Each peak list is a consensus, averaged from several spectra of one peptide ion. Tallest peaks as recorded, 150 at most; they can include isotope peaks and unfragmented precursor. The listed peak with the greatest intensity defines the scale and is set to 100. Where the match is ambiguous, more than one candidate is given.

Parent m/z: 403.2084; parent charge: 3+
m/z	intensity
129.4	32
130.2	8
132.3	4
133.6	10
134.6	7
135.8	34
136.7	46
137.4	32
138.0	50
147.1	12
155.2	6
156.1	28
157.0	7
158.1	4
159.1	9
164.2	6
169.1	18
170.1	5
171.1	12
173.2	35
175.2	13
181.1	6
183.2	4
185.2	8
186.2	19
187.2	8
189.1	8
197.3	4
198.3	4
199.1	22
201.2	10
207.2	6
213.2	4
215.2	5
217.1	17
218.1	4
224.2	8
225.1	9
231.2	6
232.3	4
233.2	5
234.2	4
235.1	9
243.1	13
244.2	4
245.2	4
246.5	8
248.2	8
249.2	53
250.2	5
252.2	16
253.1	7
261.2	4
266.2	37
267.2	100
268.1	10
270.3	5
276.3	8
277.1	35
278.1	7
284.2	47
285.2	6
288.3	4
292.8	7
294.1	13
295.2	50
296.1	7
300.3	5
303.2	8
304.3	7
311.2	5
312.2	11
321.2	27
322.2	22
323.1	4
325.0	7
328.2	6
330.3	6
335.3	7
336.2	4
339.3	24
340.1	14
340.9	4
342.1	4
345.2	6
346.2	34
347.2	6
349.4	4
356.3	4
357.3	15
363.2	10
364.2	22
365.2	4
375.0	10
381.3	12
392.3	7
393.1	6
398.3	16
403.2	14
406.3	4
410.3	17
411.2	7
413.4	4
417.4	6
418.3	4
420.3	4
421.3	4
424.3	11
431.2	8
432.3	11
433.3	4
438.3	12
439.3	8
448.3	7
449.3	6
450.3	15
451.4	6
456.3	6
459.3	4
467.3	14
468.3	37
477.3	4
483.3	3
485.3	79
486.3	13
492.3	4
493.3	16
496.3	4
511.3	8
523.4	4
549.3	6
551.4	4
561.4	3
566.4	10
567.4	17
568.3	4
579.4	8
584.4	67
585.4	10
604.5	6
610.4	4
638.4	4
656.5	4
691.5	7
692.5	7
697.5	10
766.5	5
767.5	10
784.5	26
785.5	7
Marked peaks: {"147.1": "y1", "266.2": "y2-H2O", "267.2": "a2", "284.2": "y2", "295.2": "b2", "381.3": "y3-NH3", "398.3": "y3", "424.3": "b3", "467.3": "y4-H2O", "468.3": "y4-NH3", "485.3": "y4", "486.3": "y4 isotope", "493.3": "b4-H2O", "511.3": "b4", "584.4": "y5", "585.4": "y5 isotope", "697.5": "y6", "784.5": "y7", "785.5": "y7 isotope"}
Peptide: FFESIVSNHK
How sure: secure
Calculated monoisotopic mass: 1206.6033 Da; Cleavages seen: 8 of 9; Order taken from the database: none

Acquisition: Sample organism: Zea mays. Frag. method: HCD. Fragment masses are of low resolution, good to about 0.5 m/z.